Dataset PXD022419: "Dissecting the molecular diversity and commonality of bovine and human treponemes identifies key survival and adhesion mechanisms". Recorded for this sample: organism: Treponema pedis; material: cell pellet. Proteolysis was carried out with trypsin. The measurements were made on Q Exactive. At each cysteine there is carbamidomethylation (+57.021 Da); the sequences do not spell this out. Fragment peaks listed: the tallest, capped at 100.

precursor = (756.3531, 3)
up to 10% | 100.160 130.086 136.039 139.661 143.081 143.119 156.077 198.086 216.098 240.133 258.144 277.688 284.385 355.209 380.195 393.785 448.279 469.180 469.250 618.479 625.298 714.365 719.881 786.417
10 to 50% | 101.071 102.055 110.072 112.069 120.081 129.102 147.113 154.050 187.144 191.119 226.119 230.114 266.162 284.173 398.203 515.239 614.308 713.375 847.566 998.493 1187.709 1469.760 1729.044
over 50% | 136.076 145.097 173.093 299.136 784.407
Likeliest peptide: TAGSVAFDNENYDVAVVCAHK [high, 99%]
Calculated mass: 2266.0324 Da; Error: +2.2 ppm; Intensity explained: 66%; Bond coverage: 9 of 20; Source protein: Treponemal membrane protein (TPE_0312, S5ZXV9); Precursor neutral mass: 2266.037 Da; Cleavage: one end was not made by the enzyme
Peak identities: imm E = 102.06, imm H = 110.07, imm F = 120.08, y1-18 = 129.10, y1-17 = 130.09, imm Y = 136.08, a2 = 145.10, y1 = 147.11, b2 = 173.09, int(AGS-18) = 198.09, int(AGS) = 216.10, b3 = 230.11, int(SVA-18) = 240.13, int(SVA) = 258.14, y2-18 = 266.16, y2 = 284.17, b4-18 = 299.14, y3 = 355.21, b5-18 = 398.20, y4 = 515.24, y5 = 614.31, y6 = 713.38, y7 = 784.41